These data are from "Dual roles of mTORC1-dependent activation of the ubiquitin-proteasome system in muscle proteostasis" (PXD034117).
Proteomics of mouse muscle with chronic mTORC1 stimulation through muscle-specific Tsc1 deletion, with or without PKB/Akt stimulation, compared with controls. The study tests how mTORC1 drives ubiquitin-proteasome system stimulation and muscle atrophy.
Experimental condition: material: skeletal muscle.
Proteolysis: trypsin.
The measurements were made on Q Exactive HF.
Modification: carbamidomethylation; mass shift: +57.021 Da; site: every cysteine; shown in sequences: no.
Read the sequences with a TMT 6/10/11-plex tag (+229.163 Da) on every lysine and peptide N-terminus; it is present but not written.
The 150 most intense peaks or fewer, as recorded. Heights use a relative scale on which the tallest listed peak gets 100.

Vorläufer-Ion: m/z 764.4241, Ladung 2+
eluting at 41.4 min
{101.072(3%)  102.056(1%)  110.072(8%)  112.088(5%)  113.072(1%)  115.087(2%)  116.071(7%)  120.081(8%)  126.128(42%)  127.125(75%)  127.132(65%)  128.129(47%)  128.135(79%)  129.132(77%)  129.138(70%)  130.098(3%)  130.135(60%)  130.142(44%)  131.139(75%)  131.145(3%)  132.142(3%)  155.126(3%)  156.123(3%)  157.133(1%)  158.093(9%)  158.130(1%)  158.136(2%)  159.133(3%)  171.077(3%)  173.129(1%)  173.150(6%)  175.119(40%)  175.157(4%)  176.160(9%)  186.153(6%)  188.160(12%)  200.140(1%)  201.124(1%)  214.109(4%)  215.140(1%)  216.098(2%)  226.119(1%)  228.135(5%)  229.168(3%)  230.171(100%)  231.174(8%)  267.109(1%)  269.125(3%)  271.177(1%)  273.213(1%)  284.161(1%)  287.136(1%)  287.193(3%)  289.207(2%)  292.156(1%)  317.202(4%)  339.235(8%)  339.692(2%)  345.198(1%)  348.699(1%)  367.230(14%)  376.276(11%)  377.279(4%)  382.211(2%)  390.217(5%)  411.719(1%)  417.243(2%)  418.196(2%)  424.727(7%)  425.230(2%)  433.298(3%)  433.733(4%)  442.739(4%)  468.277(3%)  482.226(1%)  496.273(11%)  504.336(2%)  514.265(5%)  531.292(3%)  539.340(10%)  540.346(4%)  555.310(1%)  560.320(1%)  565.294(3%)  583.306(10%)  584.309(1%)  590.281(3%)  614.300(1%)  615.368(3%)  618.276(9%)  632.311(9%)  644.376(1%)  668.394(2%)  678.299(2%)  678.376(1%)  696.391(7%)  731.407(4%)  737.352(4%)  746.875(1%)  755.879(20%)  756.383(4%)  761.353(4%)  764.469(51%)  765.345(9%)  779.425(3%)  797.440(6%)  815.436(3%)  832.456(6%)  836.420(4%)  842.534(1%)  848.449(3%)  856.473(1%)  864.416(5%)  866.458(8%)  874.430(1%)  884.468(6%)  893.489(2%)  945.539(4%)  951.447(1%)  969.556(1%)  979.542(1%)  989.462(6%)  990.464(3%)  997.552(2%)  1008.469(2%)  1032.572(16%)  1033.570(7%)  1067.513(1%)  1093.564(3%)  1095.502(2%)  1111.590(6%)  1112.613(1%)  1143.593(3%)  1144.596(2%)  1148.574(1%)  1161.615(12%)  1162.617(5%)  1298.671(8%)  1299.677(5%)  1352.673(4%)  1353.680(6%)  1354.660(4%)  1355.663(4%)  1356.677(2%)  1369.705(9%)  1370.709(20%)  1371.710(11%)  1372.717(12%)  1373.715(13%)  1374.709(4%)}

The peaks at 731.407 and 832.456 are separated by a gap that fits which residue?
The gap equals 101.049 and corresponds to threonine (T), which has a residue mass of 101.048.

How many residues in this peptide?
11 residues long.

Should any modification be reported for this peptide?
Negative.

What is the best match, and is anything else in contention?
HESLTSLNLER 0.99

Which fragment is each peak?
102.06 -> imm. E, 110.07 -> imm. H, 112.09 -> imm. R-NH3, 126.13 -> tag reporter, 127.13 -> tag reporter, 127.13 -> tag reporter, 128.13 -> tag reporter, 128.14 -> tag reporter, 129.13 -> tag reporter, 129.14 -> tag reporter, 130.14 -> tag reporter, 130.14 -> tag reporter, 131.14 -> tag reporter, 131.15 -> tag reporter, 132.14 -> tag reporter+i, 158.09 -> y1-NH3, 175.12 -> y1, 230.17 -> whole tag, 231.17 -> whole tag+i, 287.14 -> y2-NH3, 339.24 -> a1, 367.23 -> b1, 390.22 -> b5-H2O²⁺, 417.24 -> y3, 433.73 -> b6-H2O²⁺, 442.74 -> b6²⁺, 468.28 -> a2, 496.27 -> b2, 514.27 -> y4-NH3, 531.29 -> y4, 555.31 -> a3, 565.29 -> b3-H2O, 583.31 -> b3, 584.31 -> b3+i, 644.38 -> y5, 668.39 -> a4, 678.38 -> b4-H2O, 696.39 -> b4, 731.41 -> y6, 779.43 -> b5-H2O, 797.44 -> b5, 815.44 -> y7-NH3, 832.46 -> y7, 856.47 -> a6, 866.46 -> b6-H2O, 884.47 -> b6, 945.54 -> y8, 969.56 -> a7, 979.54 -> b7-H2O, 997.55 -> b7, 1032.57 -> y9, 1033.57 -> y9+i, 1111.59 -> b8, 1143.59 -> y10-H2O, 1144.60 -> y10-H2O+i, 1161.62 -> y10, 1162.62 -> y10+i

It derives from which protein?
Protein FAM162A (Fam162a, Q9D6U8), residues 130 to 140.

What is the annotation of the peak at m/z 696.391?
The signal at m/z 696.391 is annotated b4: the first 4 residues (HESL), charge 1+.